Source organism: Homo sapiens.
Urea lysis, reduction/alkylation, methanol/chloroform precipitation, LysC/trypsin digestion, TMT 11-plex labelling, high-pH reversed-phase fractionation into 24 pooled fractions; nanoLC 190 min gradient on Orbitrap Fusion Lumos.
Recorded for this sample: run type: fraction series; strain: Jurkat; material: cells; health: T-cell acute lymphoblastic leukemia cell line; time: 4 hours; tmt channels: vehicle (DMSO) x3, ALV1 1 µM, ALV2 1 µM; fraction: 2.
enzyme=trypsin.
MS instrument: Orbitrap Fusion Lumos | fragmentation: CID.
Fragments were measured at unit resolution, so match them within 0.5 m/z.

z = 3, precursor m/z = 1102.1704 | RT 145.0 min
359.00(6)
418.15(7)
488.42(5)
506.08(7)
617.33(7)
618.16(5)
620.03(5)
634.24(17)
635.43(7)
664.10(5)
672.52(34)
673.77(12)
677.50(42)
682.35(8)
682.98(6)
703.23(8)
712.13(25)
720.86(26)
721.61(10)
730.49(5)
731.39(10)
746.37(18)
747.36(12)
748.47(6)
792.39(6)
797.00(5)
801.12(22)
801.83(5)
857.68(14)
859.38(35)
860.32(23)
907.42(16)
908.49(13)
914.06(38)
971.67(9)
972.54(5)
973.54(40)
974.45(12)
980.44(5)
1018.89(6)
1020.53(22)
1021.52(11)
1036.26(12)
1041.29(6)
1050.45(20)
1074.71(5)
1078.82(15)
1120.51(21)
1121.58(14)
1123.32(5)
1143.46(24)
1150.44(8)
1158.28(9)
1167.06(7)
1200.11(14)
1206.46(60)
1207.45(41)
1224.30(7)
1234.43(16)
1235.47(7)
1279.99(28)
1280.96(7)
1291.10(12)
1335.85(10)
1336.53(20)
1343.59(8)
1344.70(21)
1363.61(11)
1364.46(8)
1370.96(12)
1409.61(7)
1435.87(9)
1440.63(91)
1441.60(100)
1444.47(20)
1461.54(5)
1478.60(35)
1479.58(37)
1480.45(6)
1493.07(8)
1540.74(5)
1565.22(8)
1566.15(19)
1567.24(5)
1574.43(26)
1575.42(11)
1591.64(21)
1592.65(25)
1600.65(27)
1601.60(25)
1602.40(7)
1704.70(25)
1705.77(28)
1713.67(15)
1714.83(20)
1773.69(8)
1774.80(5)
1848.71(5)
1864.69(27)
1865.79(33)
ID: (+229.16)-EEEELNFNEDILC(+57.02)PHGELC(+57.02)ISENER
Probability correct: 99%
Mods: a TMT 6/10/11-plex tag on the N-terminus, carbamidomethylation on C13 and carbamidomethylation on C19 | Backbone bonds with an ion: 21 of 24 | Order taken from the database: E1-E2, S21-E22, N23-E24
Ion assignments: 418.15 y3, 617.33 b3, 634.24 y5, 635.43 y5 iso1, 672.52 y11^2, 682.35 b9^2, 720.86 y12^2, 746.37 b4, 747.36 y6, 748.47 y6 iso1, 801.12 y13^2, 857.68 y14^2, 859.38 b5, 860.32 b5 iso1, 907.42 y7, 914.06 y15^2, 971.67 y16^2, 973.54 b6, 974.45 b6 iso1, 1020.53 y8, 1021.52 y8 iso1, 1036.26 y17^2, 1050.45 b15^2, 1078.82 b16^2, 1120.51 b7, 1121.58 b7 iso1, 1143.46 b17^2, 1206.46 y10, 1207.45 y10 iso1, 1234.43 b8, 1235.47 b8 iso1, 1279.99 y21^2 or b19^2, 1343.59 y11, 1344.70 y22^2, 1363.61 b9, 1364.46 b9 iso1, 1409.61 y23^2, 1440.63 y12, 1441.60 y12 iso1, 1444.47 b22^2, 1461.54 b10-17, 1478.60 b10, 1479.58 b10 iso1, 1566.15 b24^2, 1591.64 b11, 1592.65 b11 iso1, 1600.65 y13, 1601.60 y13 iso1, 1704.70 b12, 1705.77 b12 iso1, 1713.67 y14, 1714.83 y14 iso1, 1864.69 b13, 1865.79 b13 iso1